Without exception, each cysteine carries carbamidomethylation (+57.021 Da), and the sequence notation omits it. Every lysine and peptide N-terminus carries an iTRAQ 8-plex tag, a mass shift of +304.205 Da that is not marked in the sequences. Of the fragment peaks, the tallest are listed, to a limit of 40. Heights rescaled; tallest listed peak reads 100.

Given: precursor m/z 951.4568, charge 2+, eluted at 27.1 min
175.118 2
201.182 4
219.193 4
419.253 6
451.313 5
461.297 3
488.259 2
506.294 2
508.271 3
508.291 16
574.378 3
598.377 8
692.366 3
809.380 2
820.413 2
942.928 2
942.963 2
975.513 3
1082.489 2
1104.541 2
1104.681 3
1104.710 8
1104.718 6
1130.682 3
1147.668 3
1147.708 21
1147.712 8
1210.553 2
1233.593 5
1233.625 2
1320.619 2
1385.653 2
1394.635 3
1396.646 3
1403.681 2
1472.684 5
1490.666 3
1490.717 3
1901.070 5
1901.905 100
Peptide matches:
1) NSWGASWGEDGYIR: 99%
Monoisotopic mass: 1900.9011 Da | Error: -1.1 ppm | Matched intensity: 55% | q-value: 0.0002 | Residues whose order the peaks leave open: G4-A5, S6-W7, G8-D10, G11-I13
Marked peaks:
m/z 175.118: y1+
m/z 508.291: y4+
m/z 809.380: y7+
m/z 1082.489: y9+
m/z 1210.553: y11+
m/z 1396.646: y12+
m/z 419.253: b1+
m/z 506.294: b2+
m/z 692.366: b3+
m/z 820.413: b5+
m/z 1394.635: b10+
m/z 942.928: precursor-NH3++
m/z 1901.905: precursor+

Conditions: The sample is from Arachis hypogaea. Recorded for this sample: run type: fraction series; material: shell; extract: high-pH reversed-phase peptide fraction; itraq channels: mixed treatment conditions. Protease used: trypsin. Spectrometer: TripleTOF 5600.